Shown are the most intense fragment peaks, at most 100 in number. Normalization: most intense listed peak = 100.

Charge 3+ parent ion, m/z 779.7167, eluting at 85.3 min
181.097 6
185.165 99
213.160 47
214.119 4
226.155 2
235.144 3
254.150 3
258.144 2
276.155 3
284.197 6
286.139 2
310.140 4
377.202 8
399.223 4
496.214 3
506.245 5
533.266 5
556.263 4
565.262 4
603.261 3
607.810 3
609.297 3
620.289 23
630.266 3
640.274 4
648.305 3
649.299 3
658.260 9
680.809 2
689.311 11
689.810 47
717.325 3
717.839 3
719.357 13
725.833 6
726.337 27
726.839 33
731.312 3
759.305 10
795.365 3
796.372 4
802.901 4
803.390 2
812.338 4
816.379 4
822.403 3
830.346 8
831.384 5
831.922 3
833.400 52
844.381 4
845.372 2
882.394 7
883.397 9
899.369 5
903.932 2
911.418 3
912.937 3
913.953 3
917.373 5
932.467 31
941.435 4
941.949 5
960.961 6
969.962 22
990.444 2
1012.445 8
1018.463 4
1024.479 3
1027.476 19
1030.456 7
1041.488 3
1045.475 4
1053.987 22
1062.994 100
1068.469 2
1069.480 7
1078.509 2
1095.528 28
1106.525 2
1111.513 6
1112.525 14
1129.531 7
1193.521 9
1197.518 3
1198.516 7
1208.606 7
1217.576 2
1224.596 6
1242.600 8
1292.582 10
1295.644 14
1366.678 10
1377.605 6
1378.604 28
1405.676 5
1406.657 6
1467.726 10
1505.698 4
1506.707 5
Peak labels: 1062.99 [y20^2], 185.17 [a2], 833.40 [y7], 213.16 [b2], 932.47 [y8], 1095.53 [y9], 620.29 [y5], 1053.99 [y20-18^2], 969.96 [y18^2], 1027.48 [y19^2], 1295.64 [y11], 1112.53 [y21^2], 719.36 [y6], 1467.73 [y13], 1366.68 [y12], 1242.60 [b13], 377.20 [y3], 1208.61 [y10], 1129.53 [b12], 960.96 [y18-18^2], 1224.60 [b13-18], 284.20 [b3], 1111.51 [b12-18], 1405.68 [b14], 506.25 [y4], 565.26 [b12^2], 556.26 [b12-18^2], 214.12 [internal VN], 1018.46 [y19-18^2], 816.38 [y7-17], 802.90 [y14^2], 399.22 [b4], 822.40 [y15-18^2], 1024.48 [b11-18], 912.94 [y16^2], 603.26 [y5-17], 276.16 [y2], 258.14 [y2-18], 1078.51 [y9-17], 286.14 [internal VAD], 903.93 [y16-18^2]
Top candidate: LVADGGYGHTASLYVNVNETEK
Confidence: 99%
Mods: none | Molecular formula: C102H157N27O36 | Calculated mass: 2336.1285 Da | From protein: Aldehyde-alcohol dehydrogenase (CLOSTASPAR_00305, C0CTK7) | Precursor neutral mass: 2336.128 Da | Order not shown by the fragments: Y7-G8, E21-K22

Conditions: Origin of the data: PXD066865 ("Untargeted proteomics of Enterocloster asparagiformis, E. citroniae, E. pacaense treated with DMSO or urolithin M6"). Proteolysis was carried out with trypsin. Instrument for these spectra: Orbitrap Fusion.